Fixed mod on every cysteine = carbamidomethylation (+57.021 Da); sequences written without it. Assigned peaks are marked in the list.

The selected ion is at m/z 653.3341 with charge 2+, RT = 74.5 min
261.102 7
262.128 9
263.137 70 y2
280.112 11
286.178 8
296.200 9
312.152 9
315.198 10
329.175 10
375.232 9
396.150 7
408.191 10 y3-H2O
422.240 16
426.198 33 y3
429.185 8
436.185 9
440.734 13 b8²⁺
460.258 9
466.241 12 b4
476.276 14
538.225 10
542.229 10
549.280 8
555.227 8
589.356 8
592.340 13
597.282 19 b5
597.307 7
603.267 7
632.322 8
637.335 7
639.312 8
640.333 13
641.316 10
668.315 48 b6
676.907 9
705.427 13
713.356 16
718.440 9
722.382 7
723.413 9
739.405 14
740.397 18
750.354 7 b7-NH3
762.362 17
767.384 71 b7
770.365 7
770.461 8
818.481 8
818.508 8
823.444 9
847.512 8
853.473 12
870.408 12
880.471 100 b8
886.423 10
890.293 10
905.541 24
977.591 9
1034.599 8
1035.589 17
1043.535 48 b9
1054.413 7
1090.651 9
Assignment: HQISMAVIYPF, probability 0.99
Formula: C62H92N14O15S
Precursor mass error: -3.9 ppm
Share of listed intensity explained: 45%
Cleavages seen: 6 of 10
From protein: DENN domain-containing protein 2D (DENND2D, Q9H6A0)
Position in protein: 177-187
Organism: Homo sapiens
Neutral mass: 1304.654 Da
Specificity: one end was not made by the enzyme
Residues whose order the peaks leave open: H1-S4, P10-F11

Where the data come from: Material from Homo sapiens was analysed. Experimental condition: material: esophagogastric junction tissue. Protease: trypsin. Spectra were acquired on autoflex.